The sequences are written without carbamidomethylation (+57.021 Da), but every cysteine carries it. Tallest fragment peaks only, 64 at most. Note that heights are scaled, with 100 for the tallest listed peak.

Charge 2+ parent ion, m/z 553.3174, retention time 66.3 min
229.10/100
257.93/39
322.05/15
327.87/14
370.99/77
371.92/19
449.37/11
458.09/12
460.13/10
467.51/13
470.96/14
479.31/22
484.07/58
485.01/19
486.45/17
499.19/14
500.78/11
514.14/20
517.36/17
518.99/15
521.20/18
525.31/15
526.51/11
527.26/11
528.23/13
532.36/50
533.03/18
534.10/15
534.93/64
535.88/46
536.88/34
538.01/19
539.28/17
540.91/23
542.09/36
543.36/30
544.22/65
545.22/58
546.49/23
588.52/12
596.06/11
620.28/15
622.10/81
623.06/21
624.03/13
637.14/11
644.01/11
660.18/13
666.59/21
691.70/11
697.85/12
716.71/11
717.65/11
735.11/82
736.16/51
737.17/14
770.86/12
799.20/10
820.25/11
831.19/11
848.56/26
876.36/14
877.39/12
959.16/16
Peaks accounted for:
534.93,y4
622.10,y5
735.11,y6
460.13,y8 2+
257.93,b3
370.99,b4
484.07,b5
831.19,b8
959.16,b9
544.22,p-H2O 2+
371.92,b4 iso1
485.01,b5 iso1
623.06,y5 iso1
Plausible peptides:
#1 DAALISFLQK 99%
Molecular formula: C51H84N12O15 | Precursor mass error: +2.1 ppm | Intensity explained: 35% | Measured neutral mass: 1104.620 Da | Order not fixed by the main ion series: D1-A2, F7-L8

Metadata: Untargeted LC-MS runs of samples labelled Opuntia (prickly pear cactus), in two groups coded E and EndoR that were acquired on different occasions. Proteolysis: trypsin. Spectra were acquired by CID fragmentation. MS2 resolution: low (0.5 m/z tolerance).